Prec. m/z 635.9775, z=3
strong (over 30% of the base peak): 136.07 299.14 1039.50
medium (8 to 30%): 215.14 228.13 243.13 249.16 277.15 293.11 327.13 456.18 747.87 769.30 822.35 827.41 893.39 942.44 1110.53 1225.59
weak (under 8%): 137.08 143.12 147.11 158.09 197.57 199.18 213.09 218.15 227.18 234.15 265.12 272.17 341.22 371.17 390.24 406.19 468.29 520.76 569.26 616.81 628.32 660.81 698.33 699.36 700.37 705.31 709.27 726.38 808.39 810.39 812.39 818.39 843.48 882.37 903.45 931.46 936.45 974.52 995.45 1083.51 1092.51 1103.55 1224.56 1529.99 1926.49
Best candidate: YYEILNAPDQAC[+57.0215]HLAK
Estimated probability: 99%
Mods: carbamidomethylation on C12
Chemical formula: C85H128N22O26S
Intensity explained: 63%
Organism: Sordaria macrospora
Observed mass: 1904.911 Da
Assignments:
1039.50 → y9+
299.14 → a2+
327.13 → b2+
1110.53 → y10+
456.18 → b3+
215.14 → int. EI-CO
228.13 → int. LN
243.13 → int. EI
293.11 → int. YE
942.44 → y8+
827.41 → y7+
1224.56 → y11+
147.11 → y1+
699.36 → y6+
628.32 → y5+
227.18 → int. IL
406.19 → int. YEI
265.12 → int. YE-CO
341.22 → int. ILN
199.18 → int. IL-CO
218.15 → y2+
213.09 → int. PD
709.27 → int. PDQAC[+57.0215]H
810.39 → y7-NH3+
468.29 → y4+
569.26 → b4+
1092.51 → y10-H2O+
660.81 → y12-NH3++

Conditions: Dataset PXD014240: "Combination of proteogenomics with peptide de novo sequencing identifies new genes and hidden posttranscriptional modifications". organism=Sordaria macrospora. Conditions of this sample: strain: R19027 (wild type); genotype: wild type; genome: PRJNA391581; material: mycelium; time: 7 days; medium: BMM liquid medium; method: trypsin digestion, pH 8. Proteolytic enzyme: trypsin.